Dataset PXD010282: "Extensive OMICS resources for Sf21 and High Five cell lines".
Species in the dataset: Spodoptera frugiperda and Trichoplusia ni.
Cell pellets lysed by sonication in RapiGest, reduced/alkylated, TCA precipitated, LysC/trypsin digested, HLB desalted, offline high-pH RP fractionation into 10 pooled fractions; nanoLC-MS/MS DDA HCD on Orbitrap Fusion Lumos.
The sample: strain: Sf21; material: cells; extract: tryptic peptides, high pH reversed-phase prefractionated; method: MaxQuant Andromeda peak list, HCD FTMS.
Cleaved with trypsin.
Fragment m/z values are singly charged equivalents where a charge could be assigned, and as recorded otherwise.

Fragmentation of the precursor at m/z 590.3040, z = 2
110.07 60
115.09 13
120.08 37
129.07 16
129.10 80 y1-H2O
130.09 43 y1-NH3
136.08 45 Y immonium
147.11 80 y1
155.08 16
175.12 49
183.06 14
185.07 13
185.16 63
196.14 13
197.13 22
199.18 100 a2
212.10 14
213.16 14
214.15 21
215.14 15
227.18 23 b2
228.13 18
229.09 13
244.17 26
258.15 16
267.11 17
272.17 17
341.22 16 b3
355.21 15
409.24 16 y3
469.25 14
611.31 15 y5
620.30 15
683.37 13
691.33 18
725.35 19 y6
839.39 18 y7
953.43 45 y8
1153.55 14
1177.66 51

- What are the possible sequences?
  LLNNNSDYVK (0.99)

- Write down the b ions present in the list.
  b2 and b3.

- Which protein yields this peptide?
  Uncharacterized protein LOC118277279 (LOC118277279, A0A9R0EQR8, Spodoptera frugiperda), residues 356 to 365; number of other genes with the same peptide: 1.